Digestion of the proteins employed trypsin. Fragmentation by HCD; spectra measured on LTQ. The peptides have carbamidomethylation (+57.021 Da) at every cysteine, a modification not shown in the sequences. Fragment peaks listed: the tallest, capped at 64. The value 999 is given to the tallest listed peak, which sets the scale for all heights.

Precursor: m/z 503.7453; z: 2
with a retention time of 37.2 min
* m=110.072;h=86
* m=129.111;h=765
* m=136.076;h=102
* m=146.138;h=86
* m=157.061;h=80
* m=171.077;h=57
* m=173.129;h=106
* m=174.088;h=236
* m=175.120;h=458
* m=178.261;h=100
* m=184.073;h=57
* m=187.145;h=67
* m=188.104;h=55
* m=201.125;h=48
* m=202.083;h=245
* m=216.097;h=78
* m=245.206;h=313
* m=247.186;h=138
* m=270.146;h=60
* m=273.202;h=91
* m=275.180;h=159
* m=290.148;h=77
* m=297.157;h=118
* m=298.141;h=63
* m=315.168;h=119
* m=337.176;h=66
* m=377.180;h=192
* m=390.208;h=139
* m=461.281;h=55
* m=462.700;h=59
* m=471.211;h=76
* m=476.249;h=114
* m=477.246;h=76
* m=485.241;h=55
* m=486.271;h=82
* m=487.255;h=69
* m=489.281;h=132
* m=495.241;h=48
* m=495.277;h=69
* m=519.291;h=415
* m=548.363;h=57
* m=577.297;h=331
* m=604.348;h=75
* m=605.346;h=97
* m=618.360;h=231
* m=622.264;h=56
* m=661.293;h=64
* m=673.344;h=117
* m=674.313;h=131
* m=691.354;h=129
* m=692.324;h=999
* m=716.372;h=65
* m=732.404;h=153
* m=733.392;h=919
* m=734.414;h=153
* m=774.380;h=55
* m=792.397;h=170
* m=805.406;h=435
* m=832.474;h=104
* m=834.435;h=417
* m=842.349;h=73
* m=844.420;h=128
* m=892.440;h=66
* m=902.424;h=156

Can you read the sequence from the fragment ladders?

A neutral mass of 1005.476 Da follows from the precursor at m/z 503.7453 with charge 2+.

From a start of water plus a proton (19.018), the y ions read from the C-terminal end:
y1 175.120: +156.102 = R
y2 290.148: +115.028 = D
y3 377.180: +87.032 = S
y4 476.249: +99.069 = V
y5 577.297: +101.048 = T
y6 692.324: +115.027 = D
y7 805.406: +113.082 = L/I
y8 892.440: +87.034 = S
Going from the last y ion to the whole peptide (MH+): 114.04 = N

b series, N-terminal end first, starting from the mass of a proton (1.007):
b2 202.083: +201.076 = a mass that would fit N + S
b3 315.168: +113.085 = L/I

matched_peptide = NSIDTVSDR; calculated_mass = 1005.473 Da. The steps do not tell L from I, so the letters chosen there are not shown by the ladders.

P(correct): 0.99
Peak annotations: 692.324 (y6); 175.120 (y1); 805.406 (y7); 577.297 (y5); 202.083 (b2); 174.088 (a2); 377.180 (y3); 674.313 (y6-H2O); 315.168 (b3); 297.157 (b3-H2O); 476.249 (y4); 290.148 (y2); 892.440 (y8); 298.141 (b3-NH3); 184.073 (b2-H2O)